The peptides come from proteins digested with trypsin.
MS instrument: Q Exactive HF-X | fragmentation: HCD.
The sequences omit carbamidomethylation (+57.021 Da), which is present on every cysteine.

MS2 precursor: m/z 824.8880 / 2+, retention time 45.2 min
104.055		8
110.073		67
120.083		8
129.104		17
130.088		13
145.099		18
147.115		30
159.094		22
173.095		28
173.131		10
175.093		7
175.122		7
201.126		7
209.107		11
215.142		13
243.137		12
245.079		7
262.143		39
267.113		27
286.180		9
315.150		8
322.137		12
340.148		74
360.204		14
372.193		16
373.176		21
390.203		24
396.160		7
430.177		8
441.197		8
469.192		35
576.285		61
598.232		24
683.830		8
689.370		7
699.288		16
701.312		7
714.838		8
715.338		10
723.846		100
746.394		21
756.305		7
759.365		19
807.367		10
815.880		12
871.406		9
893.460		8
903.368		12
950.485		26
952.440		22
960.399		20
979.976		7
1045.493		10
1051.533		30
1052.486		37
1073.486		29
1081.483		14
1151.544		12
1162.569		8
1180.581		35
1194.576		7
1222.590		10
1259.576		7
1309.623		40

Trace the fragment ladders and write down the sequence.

Since the precursor at m/z 824.8880 has charge 2+, its neutral mass is 1647.761 Da.

y ions read from the C-terminal end; the starting point is water plus a proton (19.018):
y1 147.115: +128.097 = K
y2 262.143: +115.028 = D
y3 390.203: +128.060 = Q
y4 576.285: +186.082 = W
y5 689.370: +113.085 = L/I
y6 746.394: +57.024 = G
y7 893.460: +147.066 = F
y8 950.485: +57.025 = G
y9 1051.533: +101.048 = T
y10 1180.581: +129.048 = E
y11 1309.623: +129.042 = E
Mass difference, last y ion to MH+: 339.15 = a stretch that the mass alone does not identify

From a start of one proton (1.007), the b ions read from the N-terminal end:
b? 340.148: +339.141 = a stretch that the mass alone does not identify
b? 469.192: +129.044 = E
b? 598.232: +129.040 = E
b? 699.288: +101.056 = T
b? 756.305: +57.017 = G
b? 960.399: +204.094 = a gap (could be F + G, in either order)
b? 1073.486: +113.087 = L/I
b? 1259.576: +186.090 = W
MH+ minus water minus the last b ion: 371.18 = a stretch that the mass alone does not identify

Result: [339.141]EETGFGLWQDK, incomplete where a mass is shown. I and L are not distinguished.

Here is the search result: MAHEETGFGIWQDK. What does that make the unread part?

MAH weighs 339.137, for the gap of 339.141.
Peptide mass: 1647.735 Da (calculated).

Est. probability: 0.99
What each peak is: y12²⁺ (723.85); b3 (340.15); immonium H (110.07); y4 (576.29); y11 (1309.62); y2 (262.14); b4 (469.19); y10 (1180.58); y9 (1051.53); y1 (147.12); b10 (1073.49); internal-HE (267.11); y8 (950.49); b5 (598.23); y3 (390.20); immonium W (159.09); y3-NH3 (373.18); y6 (746.39); b9 (960.40); y13²⁺ (759.37); y1-H2O (129.10); y3-H2O (372.19); b6 (699.29); y1-NH3 (130.09); precursor-H2O²⁺ (815.88); b3-H2O (322.14); internal-AH (209.11); y12-NH3²⁺ (715.34); a10 (1045.49); immonium M (104.06); a4 (441.20); internal-WQ (315.15); y7 (893.46); y10-H2O (1162.57); immonium F (120.08); internal-WQD (430.18); y12-H2O²⁺ (714.84); b11 (1259.58); a2 (175.09); y5 (689.37); b7 (756.31)